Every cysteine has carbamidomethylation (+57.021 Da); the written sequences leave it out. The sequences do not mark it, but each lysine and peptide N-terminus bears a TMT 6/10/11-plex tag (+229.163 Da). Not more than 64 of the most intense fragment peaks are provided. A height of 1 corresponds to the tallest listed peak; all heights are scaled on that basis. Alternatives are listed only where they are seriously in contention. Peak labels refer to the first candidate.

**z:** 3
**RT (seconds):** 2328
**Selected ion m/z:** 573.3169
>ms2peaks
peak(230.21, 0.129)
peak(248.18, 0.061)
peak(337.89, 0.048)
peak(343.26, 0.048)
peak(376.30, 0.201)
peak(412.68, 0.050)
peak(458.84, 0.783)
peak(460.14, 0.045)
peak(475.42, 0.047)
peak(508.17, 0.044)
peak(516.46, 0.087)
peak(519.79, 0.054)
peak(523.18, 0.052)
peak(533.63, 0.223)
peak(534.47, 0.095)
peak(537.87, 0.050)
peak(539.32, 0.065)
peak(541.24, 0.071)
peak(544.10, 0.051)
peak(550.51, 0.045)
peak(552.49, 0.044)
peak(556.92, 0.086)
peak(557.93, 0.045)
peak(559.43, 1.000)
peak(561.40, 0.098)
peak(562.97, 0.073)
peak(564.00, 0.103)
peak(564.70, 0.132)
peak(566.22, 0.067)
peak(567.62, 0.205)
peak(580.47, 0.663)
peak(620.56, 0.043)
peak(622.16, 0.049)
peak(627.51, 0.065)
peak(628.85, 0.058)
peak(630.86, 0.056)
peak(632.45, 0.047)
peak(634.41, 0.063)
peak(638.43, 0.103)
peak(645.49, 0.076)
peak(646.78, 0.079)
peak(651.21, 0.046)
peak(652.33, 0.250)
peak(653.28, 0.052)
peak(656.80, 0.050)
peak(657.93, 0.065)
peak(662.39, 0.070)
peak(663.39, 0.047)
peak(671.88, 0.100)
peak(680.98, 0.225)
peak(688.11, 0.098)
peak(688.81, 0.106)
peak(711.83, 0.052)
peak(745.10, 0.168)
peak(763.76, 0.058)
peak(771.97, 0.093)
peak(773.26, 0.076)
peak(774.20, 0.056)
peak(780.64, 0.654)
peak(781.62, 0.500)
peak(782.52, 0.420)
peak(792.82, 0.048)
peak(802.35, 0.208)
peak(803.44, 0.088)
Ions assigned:
343.26 → b1
376.30 → y1
458.84 → y5^2
533.63 → b7^2
539.32 → y2
559.43 → b3
567.62 → precursor-H2O^3
580.47 → y7^2
652.33 → y3
653.28 → y3 isotope
671.88 → b9^2
688.81 → y9^2
802.35 → b5
Suggested sequence: ITDNELELYK with a sodium ion in place of a proton (+21.982 Da) (unlocalised)
Confidence: probable
Not ruled out: none found
Protein's organism: Homo sapiens; Precursor neutral mass: 1716.929 Da

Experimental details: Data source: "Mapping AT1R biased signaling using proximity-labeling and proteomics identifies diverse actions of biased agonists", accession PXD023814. The sample was sourced from Homo sapiens. The sample: material: cells (streptavidin-enriched proximity-labeled proteins); genotype: doxycycline-inducible AT1R-APEX overexpression; extract: biotin-streptavidin enrichment; method: TMT multiplexed labeling, Orbitrap. Digested with trypsin. Spectra were acquired by CID fragmentation. MS2 resolution: low (0.5 m/z tolerance).